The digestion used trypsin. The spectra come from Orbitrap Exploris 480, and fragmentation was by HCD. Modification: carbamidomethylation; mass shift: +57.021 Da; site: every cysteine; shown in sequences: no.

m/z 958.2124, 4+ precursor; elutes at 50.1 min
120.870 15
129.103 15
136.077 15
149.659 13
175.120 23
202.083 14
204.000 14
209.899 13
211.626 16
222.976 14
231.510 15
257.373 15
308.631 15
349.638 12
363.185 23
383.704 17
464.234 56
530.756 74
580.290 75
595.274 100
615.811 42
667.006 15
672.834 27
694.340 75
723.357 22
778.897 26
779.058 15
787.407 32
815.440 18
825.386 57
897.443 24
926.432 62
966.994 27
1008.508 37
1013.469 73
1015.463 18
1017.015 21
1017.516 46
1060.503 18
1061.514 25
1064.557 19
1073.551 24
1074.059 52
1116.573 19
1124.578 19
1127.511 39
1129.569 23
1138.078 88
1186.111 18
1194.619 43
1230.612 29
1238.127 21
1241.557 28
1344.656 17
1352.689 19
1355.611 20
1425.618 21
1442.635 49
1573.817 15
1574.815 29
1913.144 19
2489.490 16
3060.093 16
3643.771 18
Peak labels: imm(Y) (136.077), y1 (175.120), NS internal (202.083), y3 (363.185), b7^2 (383.704), y4 (464.234), b9^2 (530.756), b10^2 (580.290), y5 (595.274), b11^2 (615.811), b12^2 (672.834), y6 (694.340), b13^2 (723.357), b14-17^2 (778.897), b14^2 (787.407), y7 (825.386), b8 (897.443), y8 (926.432), b19-17^2 (1008.508), y9 (1013.469), b19^2 (1017.015), b19^2 isotope (1017.516), b9 (1060.503), b20-18^2 (1064.557), b20^2 (1073.551), b20^2 isotope (1074.059), y10 (1127.511), b21-17^2 (1129.569), b21^2 (1138.078), b22-17^2 (1186.111), b22^2 (1194.619), b11 (1230.612), b23^2 (1238.127), y11 (1241.557), b12 (1344.656), y12 (1355.611), y13-17 (1425.618), y13 (1442.635), b14 (1573.817)
Peptide call: HRLNSTGMYVANTKPGGFTIEISNNNSTMVMTGMR
Confidence: near certain, 99%
Other possibilities: none in contention
Mass error: +1.0 ppm | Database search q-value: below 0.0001 | Measured neutral mass: 3828.820 Da | Residues whose order the peaks leave open: H1-G7, P15-T19, G33-M34